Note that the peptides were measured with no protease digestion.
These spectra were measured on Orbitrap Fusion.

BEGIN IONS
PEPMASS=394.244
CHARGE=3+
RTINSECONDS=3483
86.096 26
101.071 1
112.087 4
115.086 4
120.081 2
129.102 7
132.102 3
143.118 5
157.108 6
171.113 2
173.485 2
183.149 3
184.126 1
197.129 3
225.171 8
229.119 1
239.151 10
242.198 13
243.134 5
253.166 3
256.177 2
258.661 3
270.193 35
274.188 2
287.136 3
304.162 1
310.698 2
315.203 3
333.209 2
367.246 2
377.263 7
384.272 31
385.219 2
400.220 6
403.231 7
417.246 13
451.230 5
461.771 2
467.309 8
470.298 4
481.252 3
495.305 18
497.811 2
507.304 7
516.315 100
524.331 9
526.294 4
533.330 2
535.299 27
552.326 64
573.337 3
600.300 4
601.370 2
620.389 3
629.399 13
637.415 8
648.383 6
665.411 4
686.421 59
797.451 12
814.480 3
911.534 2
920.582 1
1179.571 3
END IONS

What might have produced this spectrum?
RLPQGIVREL
Confidence: very high

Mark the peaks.
* 86.096 = imm L/I
* 101.071 = imm Q
* 112.087 = imm R-NH3
* 132.102 = y1
* 143.118 = int(GI-CO)
* 171.113 = int(GI)
* 184.126 = b3++
* 239.151 = b4-H2O++
* 242.198 = a2
* 243.134 = y2-H2O
* 253.166 = b2-NH3
* 256.177 = int(VR)
* 258.661 = y4++
* 270.193 = b2
* 315.203 = y5++
* 333.209 = b6++
* 367.246 = b3
* 385.219 = int(VRE)
* 400.220 = y3-NH3
* 417.246 = y3
* 467.309 = a4
* 495.305 = b4
* 516.315 = y4
* 524.331 = a5
* 535.299 = b5-NH3
* 552.326 = b5
* 629.399 = y5
* 637.415 = a6
* 648.383 = b6-NH3
* 665.411 = b6
* 686.421 = y6
* 797.451 = y7-NH3
* 814.480 = y7
* 911.534 = y8
* 920.582 = b8

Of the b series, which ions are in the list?
b2, b3, b4, b5, b6 and b8.

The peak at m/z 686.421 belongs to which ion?
Peak at m/z 686.421, assigned y6: the last 6 residues (GIVREL), charge 1+.

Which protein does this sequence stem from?
Transcription elongation factor SPT4 (SUPT4H1, P63272), residues 92 to 101.

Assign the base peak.
That peak, m/z 516.315, is y4: the last 4 residues (VREL), charge 1+.